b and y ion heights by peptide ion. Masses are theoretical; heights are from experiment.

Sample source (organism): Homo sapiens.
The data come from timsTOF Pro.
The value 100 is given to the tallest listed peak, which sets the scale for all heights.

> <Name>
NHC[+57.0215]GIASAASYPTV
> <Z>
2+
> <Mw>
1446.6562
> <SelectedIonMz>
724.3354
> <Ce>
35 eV
m/z | intensité (%) | attribution
:-: | :-: | :-:
219.134 | 6 | y_2
252.109 | 14 | b_2
316.187 | 100 | y_3
412.140 | 17 | b_3
469.161 | 17 | b_4
479.250 | 20 | y_4
566.282 | 18 | y_5
582.245 | 21 | b_5
637.319 | 13 | y_6
653.282 | 7 | b_6
708.356 | 9 | y_7
740.314 | 6 | b_7
811.352 | 15 | b_8
866.425 | 1 | y_9
882.389 | 7 | b_9
969.421 | 29 | b_10
1132.484 | 20 | b_11

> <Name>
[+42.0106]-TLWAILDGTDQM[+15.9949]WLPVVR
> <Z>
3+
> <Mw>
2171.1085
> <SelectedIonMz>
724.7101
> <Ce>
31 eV
m/z | intensité (%) | attribution
:-: | :-: | :-:
274.187 | 90 | y_2
470.309 | 85 | y_4
514.266 | 87 | b_4
580.300 | 88 | y_9²⁺
583.393 | 96 | y_5
659.335 | 100 | y_11²⁺
769.472 | 50 | y_6
773.390 | 75 | y_13²⁺
855.461 | 63 | b_7
916.507 | 76 | y_7
1159.593 | 16 | y_9

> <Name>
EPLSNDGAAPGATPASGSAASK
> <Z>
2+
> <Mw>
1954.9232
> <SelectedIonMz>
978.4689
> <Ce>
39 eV
m/z | intensité (%) | attribution
:-: | :-: | :-:
775.394 | 64 | y_9
784.347 | 37 | b_8
855.384 | 100 | b_9
876.442 | 11 | y_10
1101.553 | 57 | y_13
1172.591 | 79 | y_14

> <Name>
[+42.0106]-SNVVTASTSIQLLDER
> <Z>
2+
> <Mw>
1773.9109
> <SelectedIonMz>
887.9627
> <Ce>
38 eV
m/z | intensité (%) | attribution
:-: | :-: | :-:
343.161 | 100 | b_3
442.230 | 51 | b_4
802.394 | 7 | b_8
886.499 | 35 | y_7
889.426 | 16 | b_9
973.531 | 21 | y_8
1130.569 | 36 | b_11

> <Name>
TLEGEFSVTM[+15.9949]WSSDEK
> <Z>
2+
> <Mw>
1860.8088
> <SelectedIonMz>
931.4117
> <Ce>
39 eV
m/z | intensité (%) | attribution
:-: | :-: | :-:
344.182 | 99 | b_3
401.203 | 78 | b_4
478.214 | 94 | y_4
530.246 | 100 | b_5
565.246 | 91 | y_5
677.314 | 75 | b_6
751.326 | 90 | y_6
863.415 | 21 | b_8
1332.578 | 60 | y_11

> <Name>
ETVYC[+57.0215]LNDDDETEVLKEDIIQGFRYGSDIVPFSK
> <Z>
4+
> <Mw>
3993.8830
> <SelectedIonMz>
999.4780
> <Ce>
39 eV
m/z | intensité (%) | attribution
:-: | :-: | :-:
330.166 | 66 | b_3
478.266 | 62 | y_4
493.229 | 88 | b_4
653.260 | 78 | b_5
766.344 | 61 | b_6
1156.618 | 100 | y_20²⁺
1290.587 | 82 | b_22²⁺
1364.121 | 66 | b_23²⁺

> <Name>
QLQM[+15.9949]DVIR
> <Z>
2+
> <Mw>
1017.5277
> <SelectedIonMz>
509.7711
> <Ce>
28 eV
m/z | intensité (%) | attribution
:-: | :-: | :-:
387.271 | 100 | y_3
502.298 | 63 | y_4
649.334 | 57 | y_5
777.392 | 78 | y_6
890.476 | 89 | y_7

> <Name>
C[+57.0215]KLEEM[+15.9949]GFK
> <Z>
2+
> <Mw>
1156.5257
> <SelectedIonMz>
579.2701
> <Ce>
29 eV
m/z | intensité (%) | attribution
:-: | :-: | :-:
402.217 | 100 | b_3
498.238 | 51 | y_4
531.260 | 11 | b_4
627.281 | 39 | y_5
756.323 | 35 | y_6
869.407 | 40 | y_7
1011.427 | 20 | b_8

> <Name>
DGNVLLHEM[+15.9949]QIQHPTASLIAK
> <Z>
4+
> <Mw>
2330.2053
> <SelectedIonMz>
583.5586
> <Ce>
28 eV
m/z | intensité (%) | attribution
:-: | :-: | :-:
218.150 | 74 | y_2
287.099 | 18 | b_3
331.234 | 100 | y_3
386.167 | 87 | b_4
400.747 | 44 | y_8²⁺
444.318 | 37 | y_4
469.277 | 37 | y_9²⁺
531.350 | 12 | y_5
533.306 | 27 | y_10²⁺
602.387 | 20 | y_6
612.335 | 5 | b_6
653.878 | 69 | y_12²⁺
703.435 | 91 | y_7
727.395 | 82 | y_13²⁺
749.394 | 5 | b_7
791.917 | 63 | y_14²⁺
800.488 | 69 | y_8
860.446 | 41 | y_15²⁺
916.988 | 55 | y_16²⁺
937.547 | 37 | y_9
973.530 | 34 | y_17²⁺
1065.605 | 31 | y_10

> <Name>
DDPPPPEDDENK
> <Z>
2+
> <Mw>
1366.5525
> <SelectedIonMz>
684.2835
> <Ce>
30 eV
m/z | intensité (%) | attribution
:-: | :-: | :-:
231.061 | 45 | b_2
261.156 | 88 | y_2
328.114 | 67 | b_3
390.198 | 82 | y_3
425.167 | 100 | b_4
505.225 | 66 | y_4
522.219 | 46 | b_5
620.252 | 78 | y_5
748.315 | 59 | b_7
749.295 | 35 | y_6
846.348 | 44 | y_7
943.400 | 91 | y_8
1040.453 | 51 | y_9